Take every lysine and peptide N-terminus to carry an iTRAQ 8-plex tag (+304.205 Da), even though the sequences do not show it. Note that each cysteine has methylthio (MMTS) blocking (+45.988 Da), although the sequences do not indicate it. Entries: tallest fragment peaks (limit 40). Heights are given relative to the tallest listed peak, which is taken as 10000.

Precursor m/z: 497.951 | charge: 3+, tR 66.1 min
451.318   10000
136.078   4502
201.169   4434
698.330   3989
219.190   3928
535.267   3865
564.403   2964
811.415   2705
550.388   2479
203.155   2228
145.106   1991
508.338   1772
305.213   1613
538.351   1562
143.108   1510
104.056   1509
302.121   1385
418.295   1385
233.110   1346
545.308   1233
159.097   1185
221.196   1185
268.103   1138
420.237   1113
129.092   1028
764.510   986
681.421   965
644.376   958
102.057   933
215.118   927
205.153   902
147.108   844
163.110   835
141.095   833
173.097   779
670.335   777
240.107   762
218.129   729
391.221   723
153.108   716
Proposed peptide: DDYLMVK
Confidence: very strong, 99%
Other candidates: nothing close
Modifications: only the fixed ones; Chemical formula: C53[13C]14H110N14[15N]2O19S; Backbone bonds with an ion: 6 of 6; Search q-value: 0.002; Neutral mass: 1490.831 Da
Peaks accounted for: imm(Y) (136.08) | intact tag (305.21) | b1 (420.24) | y1 (451.32) | b2 (535.27) | y2 (550.39) | a3 (670.34) | y3 (681.42) | b3 (698.33) | b4 (811.42)

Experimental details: Species listed for the study: Lupinus albus and Lupinus mutabilis. The proteins underwent trypsin digestion. Recorded on Q Exactive.